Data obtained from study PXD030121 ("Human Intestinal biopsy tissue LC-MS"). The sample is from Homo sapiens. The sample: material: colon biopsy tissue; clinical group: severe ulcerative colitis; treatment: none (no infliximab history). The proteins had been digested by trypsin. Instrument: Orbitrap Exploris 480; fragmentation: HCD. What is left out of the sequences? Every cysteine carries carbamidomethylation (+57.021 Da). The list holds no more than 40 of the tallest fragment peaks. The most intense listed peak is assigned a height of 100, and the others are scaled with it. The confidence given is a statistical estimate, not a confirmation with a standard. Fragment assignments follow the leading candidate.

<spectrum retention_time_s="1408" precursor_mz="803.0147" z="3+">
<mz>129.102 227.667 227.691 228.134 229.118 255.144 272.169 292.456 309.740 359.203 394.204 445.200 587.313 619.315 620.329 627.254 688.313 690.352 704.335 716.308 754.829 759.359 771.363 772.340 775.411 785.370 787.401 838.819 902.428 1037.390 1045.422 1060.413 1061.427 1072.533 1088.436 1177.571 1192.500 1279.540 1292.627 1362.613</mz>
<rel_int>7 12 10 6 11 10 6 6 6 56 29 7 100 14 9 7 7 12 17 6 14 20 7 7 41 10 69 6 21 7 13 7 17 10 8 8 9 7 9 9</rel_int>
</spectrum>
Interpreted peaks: {"787.401": "y8", "394.204": "y8^2+", "902.428": "y9", "619.315": "y6", "690.352": "y7", "229.118": "b2", "1072.533": "y11", "1088.436": "b11", "688.313": "a7", "627.254": "b6-18", "716.308": "b7"}
Ranking: {"VEAEESAGAEDSCGLDPAGSQTAR": 0.90}
Calculated monoisotopic mass: 2406.0241 Da | Share of listed intensity explained: 31% | From protein: Apolipoprotein B receptor (APOBR, Q0VD83) | Protein positions: 841-864 | Measured neutral mass: 2406.022 Da